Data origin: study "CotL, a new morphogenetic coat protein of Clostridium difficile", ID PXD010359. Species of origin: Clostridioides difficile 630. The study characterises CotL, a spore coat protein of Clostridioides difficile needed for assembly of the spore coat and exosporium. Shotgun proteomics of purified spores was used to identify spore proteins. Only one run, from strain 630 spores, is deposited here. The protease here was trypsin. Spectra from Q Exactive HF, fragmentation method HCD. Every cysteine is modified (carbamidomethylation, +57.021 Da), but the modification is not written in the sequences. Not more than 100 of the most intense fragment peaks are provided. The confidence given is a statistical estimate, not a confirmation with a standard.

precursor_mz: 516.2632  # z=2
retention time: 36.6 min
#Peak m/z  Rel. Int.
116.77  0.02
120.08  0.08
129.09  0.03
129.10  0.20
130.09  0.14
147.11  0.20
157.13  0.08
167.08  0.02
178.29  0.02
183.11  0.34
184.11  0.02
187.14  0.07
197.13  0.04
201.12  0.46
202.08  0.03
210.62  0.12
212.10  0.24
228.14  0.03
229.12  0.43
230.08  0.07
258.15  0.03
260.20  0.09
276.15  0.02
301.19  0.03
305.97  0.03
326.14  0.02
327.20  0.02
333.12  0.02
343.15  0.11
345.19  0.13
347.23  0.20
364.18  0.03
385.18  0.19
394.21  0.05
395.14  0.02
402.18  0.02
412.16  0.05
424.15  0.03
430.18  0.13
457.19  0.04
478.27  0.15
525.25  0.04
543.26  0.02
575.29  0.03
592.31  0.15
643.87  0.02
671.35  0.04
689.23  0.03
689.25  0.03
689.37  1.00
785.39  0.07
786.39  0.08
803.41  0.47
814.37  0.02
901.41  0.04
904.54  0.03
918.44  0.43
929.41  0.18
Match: LDNPNMSLK, secure
PTMs: none
Backbone bonds with an ion: 8 of 8
Taxon: Clostridioides difficile
Order not fixed by the main ion series: none
Labelled peaks:
- 147.11: y1
- 260.20: y2
- 347.23: y3
- 478.27: y4
- 592.31: y5
- 689.37: y6
- 345.19: y6²⁺
- 803.41: y7
- 918.44: y8
- 229.12: b2
- 129.10: y1-H2O
- 130.09: y1-NH3
- 575.29: y5-NH3
- 671.35: y6-H2O
- 901.41: y8-NH3
- 201.12: a2
- 184.11: internal NP-CO
- 212.10: internal NP
- 230.08: internal DN
- 326.14: internal NPN
- 333.12: internal NMS
- 430.18: internal PNMS
- 457.19: internal NPNM
- 543.26: internal PNMSL